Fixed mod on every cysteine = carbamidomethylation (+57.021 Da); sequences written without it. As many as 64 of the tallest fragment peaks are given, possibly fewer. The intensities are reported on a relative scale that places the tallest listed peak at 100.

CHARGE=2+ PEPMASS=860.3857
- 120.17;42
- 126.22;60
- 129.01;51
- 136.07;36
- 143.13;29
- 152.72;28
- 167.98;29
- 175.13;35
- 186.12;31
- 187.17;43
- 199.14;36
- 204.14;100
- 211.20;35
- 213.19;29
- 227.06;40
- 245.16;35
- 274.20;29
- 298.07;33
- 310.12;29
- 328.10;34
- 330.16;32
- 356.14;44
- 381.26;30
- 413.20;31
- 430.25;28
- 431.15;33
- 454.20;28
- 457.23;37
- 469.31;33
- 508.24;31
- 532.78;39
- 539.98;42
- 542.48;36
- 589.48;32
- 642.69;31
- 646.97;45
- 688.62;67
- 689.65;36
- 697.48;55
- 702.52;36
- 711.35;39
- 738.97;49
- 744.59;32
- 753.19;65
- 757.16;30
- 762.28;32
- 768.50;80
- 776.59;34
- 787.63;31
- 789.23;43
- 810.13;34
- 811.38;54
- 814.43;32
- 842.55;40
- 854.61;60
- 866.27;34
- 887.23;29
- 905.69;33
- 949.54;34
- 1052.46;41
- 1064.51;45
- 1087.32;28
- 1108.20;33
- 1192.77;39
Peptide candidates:
1. TPEELFHPLGADS[+79.9663]QV (confident)
PTMs: phosphorylation on S13
Chemical formula: C73H111N18O28P
Theoretical neutral mass: 1718.7553 Da
Error: +0.9 ppm
Protein: Solute carrier family 2, facilitated glucose transporter member 1 (SLC2A1, P11166)
Residues: 478-492
Protein's organism: Homo sapiens
Precursor neutral mass: 1718.757 Da
Fragment annotation:
413.20  y(3)
866.27  y(8)
810.13  y(14)++
199.14  b(2)
328.10  b(3)
457.23  b(4)
854.61  b(7)
1064.51  b(9)
1192.77  b(11)
430.25  y(4)-H3PO4
768.50  y(8)-H3PO4
1052.46  y(10)-H3PO4
310.12  b(3)-H2O
753.19  b(14)-H3PO4++
811.38  parent-H3PO4++
120.17  imm(F)

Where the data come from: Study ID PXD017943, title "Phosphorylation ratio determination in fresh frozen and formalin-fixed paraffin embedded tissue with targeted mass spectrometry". This one is from Homo sapiens. Recorded for this sample: material: formalin-fixed paraffin-embedded brain tissue; clinical group: glioblastoma multiforme. Mass spectrometer: Orbitrap Fusion Lumos. Fragment tolerance: 0.5 m/z.